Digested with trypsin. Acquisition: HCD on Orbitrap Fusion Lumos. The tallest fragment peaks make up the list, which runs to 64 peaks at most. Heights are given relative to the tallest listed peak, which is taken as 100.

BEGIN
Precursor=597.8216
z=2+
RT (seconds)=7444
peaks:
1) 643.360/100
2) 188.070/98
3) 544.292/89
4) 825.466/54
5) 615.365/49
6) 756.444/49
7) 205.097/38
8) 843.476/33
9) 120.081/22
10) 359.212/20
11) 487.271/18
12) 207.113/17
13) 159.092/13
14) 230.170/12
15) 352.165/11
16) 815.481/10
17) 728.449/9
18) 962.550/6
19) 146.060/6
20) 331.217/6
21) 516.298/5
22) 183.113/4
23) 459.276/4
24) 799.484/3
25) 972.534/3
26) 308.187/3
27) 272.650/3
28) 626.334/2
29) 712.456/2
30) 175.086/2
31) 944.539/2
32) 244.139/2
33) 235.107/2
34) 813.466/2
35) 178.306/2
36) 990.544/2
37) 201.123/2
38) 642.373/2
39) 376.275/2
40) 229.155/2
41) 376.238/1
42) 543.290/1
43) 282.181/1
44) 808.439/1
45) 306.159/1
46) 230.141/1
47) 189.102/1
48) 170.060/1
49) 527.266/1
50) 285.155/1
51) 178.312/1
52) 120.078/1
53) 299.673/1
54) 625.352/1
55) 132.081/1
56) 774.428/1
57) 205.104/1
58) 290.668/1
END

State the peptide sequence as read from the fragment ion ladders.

With m/z 597.8216 and charge 2+, the precursor has a neutral mass of 1193.629 Da.

The b ladder begins at 1.007 (a proton) and is read from the N-terminus:
b1 359.212: +358.205 = E with the terminal +229.16
b2 487.271: +128.059 = Q
b3 544.292: +57.021 = G
b4 643.360: +99.068 = V
b5 756.444: +113.084 = L/I
b6 843.476: +87.032 = S
b7 990.544: +147.068 = F
Going from the last b ion to the whole peptide (MH+ minus water): 186.08 = W

Peptide match [TMT6plex]-EQGVLSFW; calc. mass 1193.628 Da. The mass differences alone cannot distinguish L from I.

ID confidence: secure, 99%
Interpreted peaks: 205.097 y1+; 352.165 y2+; 359.212 b1+; 487.271 b2+; 544.292 b3+; 643.360 b4+; 756.444 b5+; 843.476 b6+; 990.544 b7+; 527.266 b3-NH3+; 625.352 b4-H2O+; 626.334 b4-NH3+; 825.466 b6-H2O+; 972.534 b7-H2O+; 331.217 a1+; 459.276 a2+; 516.298 a3+; 615.365 a4+; 728.449 a5+; 815.481 a6+; 962.550 a7+; 183.113 int LS-H2O; 201.123 int LS; 207.113 int SF-CO; 235.107 int SF; 285.155 int QGV; 120.081 immonium F; 159.092 immonium W; 230.170 cleaved tag